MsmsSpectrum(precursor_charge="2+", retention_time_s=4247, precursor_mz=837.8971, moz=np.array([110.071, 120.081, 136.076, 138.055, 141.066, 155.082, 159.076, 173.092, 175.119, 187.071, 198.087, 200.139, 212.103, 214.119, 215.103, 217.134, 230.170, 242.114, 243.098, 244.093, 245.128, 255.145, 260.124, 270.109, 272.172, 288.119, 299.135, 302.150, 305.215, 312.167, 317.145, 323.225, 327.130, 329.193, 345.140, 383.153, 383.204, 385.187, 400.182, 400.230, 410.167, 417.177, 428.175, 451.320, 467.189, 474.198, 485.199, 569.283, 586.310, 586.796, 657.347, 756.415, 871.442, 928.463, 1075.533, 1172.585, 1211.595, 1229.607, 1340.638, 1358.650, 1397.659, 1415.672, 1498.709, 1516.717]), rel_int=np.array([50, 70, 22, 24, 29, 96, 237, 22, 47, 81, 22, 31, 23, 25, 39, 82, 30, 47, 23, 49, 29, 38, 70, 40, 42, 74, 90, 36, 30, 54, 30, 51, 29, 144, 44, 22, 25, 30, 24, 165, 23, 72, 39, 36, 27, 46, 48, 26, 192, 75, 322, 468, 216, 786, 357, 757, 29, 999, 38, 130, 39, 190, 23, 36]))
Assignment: SATGEGPFGDVAWAGPR - 99%
PTMs: none
Chemical formula: C74H107N21O24
Intensity explained: 92%
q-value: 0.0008
Protein's organism: Rattus norvegicus
Neutral mass: 1673.780 Da
Order not shown by the fragments: S1-A2
Ions assigned: Imm-F at 120.08, b2-H2O+ at 141.07, internal GP at 155.08, b2+ at 159.08, internal AT at 173.09, y1+ at 175.12, internal GE at 187.07, internal DV at 215.10, internal PF-CO at 217.13, b3-H2O+ at 242.11, internal GEG at 244.09, internal PF at 245.13, y2-NH3+ at 255.15, b3+ at 260.12, internal TGE-H2O at 270.11, y2+ at 272.17, internal TGE at 288.12, b4-H2O+ at 299.14, internal GPF at 302.15, y3-NH3+ at 312.17, b4+ at 317.15, y3+ at 329.19, internal TGEG at 345.14, y4-NH3+ at 383.20, y4+ at 400.23, internal PFGD at 417.18, b5-H2O+ at 428.18, b6-H2O+ at 485.20, y5-NH3+ at 569.28, y5+ at 586.31, y11++ at 586.80, y6+ at 657.35, y7+ at 756.42, y8+ at 871.44, y9+ at 928.46, y10+ at 1075.53, y11+ at 1172.59, y12-H2O+ at 1211.60, y12+ at 1229.61, y13-H2O+ at 1340.64, y13+ at 1358.65, y14-H2O+ at 1397.66, y14+ at 1415.67, y15-H2O+ at 1498.71, y15+ at 1516.72

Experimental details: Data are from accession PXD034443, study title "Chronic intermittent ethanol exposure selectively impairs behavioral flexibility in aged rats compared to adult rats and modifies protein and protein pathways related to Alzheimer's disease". Sample species: Rattus norvegicus. Experimental condition: material: hippocampus; time: young adult (8 weeks old at start); tmt mix: ethanol gavage and water gavage rats; fraction: 11. Peptides were produced with trypsin as the protease. The spectra were recorded on Q Exactive HF.